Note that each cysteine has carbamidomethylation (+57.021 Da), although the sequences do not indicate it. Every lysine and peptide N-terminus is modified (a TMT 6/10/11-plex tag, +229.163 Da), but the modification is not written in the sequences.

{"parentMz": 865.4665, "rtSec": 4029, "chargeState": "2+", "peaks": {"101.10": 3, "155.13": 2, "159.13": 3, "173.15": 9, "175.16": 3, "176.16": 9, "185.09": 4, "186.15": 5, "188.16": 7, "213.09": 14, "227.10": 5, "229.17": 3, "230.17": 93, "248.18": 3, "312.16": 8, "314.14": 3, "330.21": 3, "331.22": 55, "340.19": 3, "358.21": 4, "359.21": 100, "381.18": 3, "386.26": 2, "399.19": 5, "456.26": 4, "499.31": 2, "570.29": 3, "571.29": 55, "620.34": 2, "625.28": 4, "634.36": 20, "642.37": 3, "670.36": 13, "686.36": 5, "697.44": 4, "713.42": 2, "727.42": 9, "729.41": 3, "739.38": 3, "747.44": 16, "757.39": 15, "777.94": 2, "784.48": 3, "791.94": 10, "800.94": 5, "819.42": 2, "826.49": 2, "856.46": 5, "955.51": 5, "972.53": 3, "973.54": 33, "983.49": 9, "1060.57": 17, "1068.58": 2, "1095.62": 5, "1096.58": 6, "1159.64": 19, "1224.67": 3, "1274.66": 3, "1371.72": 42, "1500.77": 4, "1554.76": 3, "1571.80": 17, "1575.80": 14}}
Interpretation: EPDVSPEIKEE [low]; or EPDVSPELKEE [low]
Leucine and isoleucine cannot be told apart here.
Observed mass: 1728.918 Da
Assignments for the leading candidate: 359.21 b1; 230.17 cleaved tag; 571.29 b3; 331.22 a1; 1371.72 y10; 973.54 y6; 634.36 y3; 1159.64 y8; 1060.57 y7; 747.44 y4; 757.39 b5; 213.09 int. PD; 670.36 b4; 791.94 b10^2; 727.42 b9^2; 983.49 b7; 312.16 int. PDV; 1096.58 b8; 856.46 precursor-18^2; 227.10 int. PE; 686.36 y10^2; 399.19 int. PDVS; 185.09 int. SP; 456.26 b2; 625.28 int. PDVSPE; 697.44 int. PEIK; 739.38 b5-18; 1274.66 y9; 314.14 int. SPE; 642.37 a4; 340.19 int. PEI; 826.49 int. PEIKE; 1068.58 a8

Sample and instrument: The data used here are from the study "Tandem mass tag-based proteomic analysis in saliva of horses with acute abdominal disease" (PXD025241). The sample was obtained from Equus caballus. Saliva collected by Salivette; acetone precipitation, DTT reduction, iodoacetamide alkylation, trypsin digestion, TMT 6-plex labelling with pooled internal standard; nano-LC (UltiMate 3000 RSLCnano) with Q Exactive Plus MS/MS. Sample conditions: material: saliva; mixed conditions: acute abdominal disease and healthy horses with pooled internal standard. Enzymatic digestion was performed using trypsin. Acquired on Q Exactive Plus.